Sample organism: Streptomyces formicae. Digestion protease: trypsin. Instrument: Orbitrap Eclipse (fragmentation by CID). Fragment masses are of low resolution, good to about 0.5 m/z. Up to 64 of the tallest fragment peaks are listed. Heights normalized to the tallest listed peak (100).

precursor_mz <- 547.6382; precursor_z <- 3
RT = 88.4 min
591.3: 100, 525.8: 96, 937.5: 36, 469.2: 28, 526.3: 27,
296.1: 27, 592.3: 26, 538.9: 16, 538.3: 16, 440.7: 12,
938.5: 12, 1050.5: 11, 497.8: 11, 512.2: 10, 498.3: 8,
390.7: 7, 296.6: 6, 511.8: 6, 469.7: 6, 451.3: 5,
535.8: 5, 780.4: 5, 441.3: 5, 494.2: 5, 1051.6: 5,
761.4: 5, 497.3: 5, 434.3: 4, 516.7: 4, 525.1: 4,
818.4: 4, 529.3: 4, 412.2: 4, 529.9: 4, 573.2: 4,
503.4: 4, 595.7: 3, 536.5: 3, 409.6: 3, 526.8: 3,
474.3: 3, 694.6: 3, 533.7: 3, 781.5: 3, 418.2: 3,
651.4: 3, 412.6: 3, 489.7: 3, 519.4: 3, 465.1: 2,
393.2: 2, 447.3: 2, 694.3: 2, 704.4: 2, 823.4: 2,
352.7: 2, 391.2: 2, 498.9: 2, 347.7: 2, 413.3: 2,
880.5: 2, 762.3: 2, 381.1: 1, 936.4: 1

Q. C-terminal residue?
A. Arginine, i.e. R.

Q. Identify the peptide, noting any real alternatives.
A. (+304.21)-LFEEGGLPTAFR (prob. 0.99)

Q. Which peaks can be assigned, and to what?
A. 296.1 (y5^2), 393.2 (y3), 418.2 (b1), 440.7 (b5^2), 469.2 (b6^2), 474.3 (y9^2), 494.2 (y4), 525.8 (b7^2), 538.9 (y10^2), 591.3 (y5), 592.3 (y5 iso1), 694.3 (b3), 704.4 (y6), 761.4 (y7), 762.3 (y7 iso1), 818.4 (y8), 823.4 (b4), 880.5 (b5), 937.5 (b6), 938.5 (b6 iso1), 1050.5 (b7), 1051.6 (b7 iso1)